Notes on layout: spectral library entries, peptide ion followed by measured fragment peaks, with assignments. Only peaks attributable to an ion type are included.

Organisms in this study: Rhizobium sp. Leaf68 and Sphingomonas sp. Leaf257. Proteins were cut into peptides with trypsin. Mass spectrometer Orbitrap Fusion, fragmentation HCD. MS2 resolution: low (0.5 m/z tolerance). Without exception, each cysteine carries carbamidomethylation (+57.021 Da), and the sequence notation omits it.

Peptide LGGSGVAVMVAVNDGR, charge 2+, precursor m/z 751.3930
171.0 : 159 [b2];
175.1 : 144 [y1];
228.2 : 123 [b3];
232.1 : 339 [y2];
297.1 : 146 [b4-H2O];
344.2 : 156 [a5];
372.2 : 161 [b5];
443.2 : 317 [a6];
453.2 : 263 [b6-H2O];
461.2 : 169 [y4];
471.3 : 155 [b6];
524.2 : 248 [b7-H2O];
542.3 : 236 [b7];
560.2 : 201 [y5];
613.3 : 101 [a8 or y6-H2O];
623.3 : 107 [b8-H2O];
631.3 : 496 [y6];
641.3 : 214 [b8];
730.4 : 383 [y7];
742.4 : 389 [p-H2O^2];
861.5 : 999 [y8];
862.4 : 281 [y8 isotope];
960.5 : 564 [y9];
961.5 : 179 [y9 isotope];
1031.6 : 869 [y10];
1032.5 : 147 [y10 isotope]
Estimated confidence: very strong, 99%

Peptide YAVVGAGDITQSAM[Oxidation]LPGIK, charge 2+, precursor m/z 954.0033
129.1 : 101 [y1-H2O];
147.1 : 85 [y1];
207.1 : 271 [a2];
235.1 : 999 [b2];
317.1 : 122 [y3 or b3-NH3];
334.2 : 845 [b3];
405.3 : 212 [a4];
414.3 : 969 [y4];
433.3 : 157 [b4];
462.3 : 256 [a5];
527.3 : 160 [y5];
745.4 : 103 [y7];
832.6 : 211 [y8];
833.5 : 82 [y8 isotope];
960.5 : 86 [y9];
1061.5 : 307 [y10];
1062.6 : 178 [y10 isotope]
Estimated confidence: very strong, 99%

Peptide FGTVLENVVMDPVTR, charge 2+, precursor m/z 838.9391
175.1 : 62 [y1];
205.1 : 50 [b2];
276.2 : 39 [y2];
288.1 : 200 [b3-H2O];
306.2 : 139 [b3];
357.1 : 40 [y3-H2O];
377.2 : 70 [a4];
387.2 : 146 [b4-H2O];
405.2 : 68 [b4];
455.2 : 78 [y4-NH3];
472.3 : 999 [y4];
473.3 : 145 [y4 isotope];
490.3 : 64 [a5];
500.2 : 95 [b5-H2O];
518.3 : 39 [b5];
587.3 : 174 [y5];
588.3 : 46 [y5 isotope];
629.3 : 58 [b6-H2O];
647.3 : 39 [b6];
718.4 : 235 [y6];
719.4 : 68 [y6 isotope];
744.3 : 52 [b7-NH3];
817.4 : 639 [y7];
818.4 : 118 [y7 isotope];
829.9 : 38 [p-H2O^2];
842.5 : 33 [b8-H2O];
843.4 : 45 [b8-NH3];
860.5 : 46 [b8];
916.5 : 149 [y8];
1030.5 : 224 [y9];
1031.6 : 53 [y9 isotope];
1159.6 : 34 [y10]
Estimated confidence: very strong, 99%

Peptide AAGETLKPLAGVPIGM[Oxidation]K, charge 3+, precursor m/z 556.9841
115.1 : 468 [a2];
129.1 : 656 [y1-H2O];
143.1 : 436 [b2];
147.1 : 139 [y1];
281.2 : 975 [y5^2];
329.1 : 108 [b4];
351.2 : 313 [y3];
464.2 : 215 [y4];
543.2 : 132 [b6 or y5-H2O];
561.4 : 999 [y5];
562.3 : 199 [y5 isotope];
799.6 : 124 [y16^2];
901.5 : 117 [y9];
998.6 : 278 [y10];
1009.7 : 223 [b11]
Estimated confidence: very strong, 99%

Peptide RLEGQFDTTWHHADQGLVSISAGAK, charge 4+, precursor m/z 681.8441
120.1 : 200 [F immonium];
147.1 : 223 [y1];
159.1 : 114 [W immonium];
275.2 : 135 [y3];
346.2 : 109 [y4];
399.3 : 128 [b3];
433.2 : 320 [y5];
546.3 : 233 [y6];
584.4 : 281 [b5];
585.3 : 89 [b5 isotope];
627.4 : 999 [b16^3 or y18^3];
633.4 : 932 [y7];
634.4 : 371 [y7 isotope];
732.5 : 559 [y8];
733.5 : 270 [y8 isotope];
754.9 : 130 [b12^2];
790.5 : 124 [b13^2];
846.5 : 122 [b7];
912.2 : 113 [b15^2];
940.7 : 925 [b16^2];
997.3 : 298 [b17^2 or y19^2]
Estimated confidence: very strong, 99%

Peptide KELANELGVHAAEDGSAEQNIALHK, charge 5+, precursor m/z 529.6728
110.2 : 178 [H immonium];
129.1 : 366 [y1-H2O];
147.1 : 207 [y1];
240.1 : 228 [b2-H2O];
258.1 : 223 [b2];
266.2 : 242 [y2-H2O];
284.2 : 466 [y2];
343.3 : 168 [a3 or b6^2];
354.2 : 185 [b3-NH3];
371.2 : 401 [b3];
397.3 : 259 [y3];
412.4 : 150 [y7^2];
425.3 : 145 [b4-NH3];
442.3 : 356 [b4];
468.2 : 999 [y4];
469.2 : 224 [y4 isotope];
476.9 : 235 [y8^2];
512.5 : 458 [y9^2 or b15^3];
538.3 : 181 [b5-H2O];
539.3 : 505 [b5-NH3];
540.3 : 172 [b5-NH3 isotope];
556.3 : 346 [b5];
557.3 : 135 [b5 isotope];
581.4 : 329 [y5];
584.4 : 175 [y11^2];
616.5 : 328 [y18^3];
667.4 : 145 [b6-H2O];
668.4 : 437 [b6-NH3];
669.3 : 157 [b6-NH3 isotope];
678.4 : 178 [y6-NH3];
685.4 : 729 [b6];
686.4 : 251 [b6 isotope];
695.4 : 457 [y6];
696.5 : 199 [y6 isotope];
742.2 : 183 [y14^2];
806.4 : 430 [y7-NH3];
807.4 : 202 [y7-NH3 isotope];
823.5 : 303 [y7];
952.5 : 140 [y8]
Estimated confidence: very strong, 99%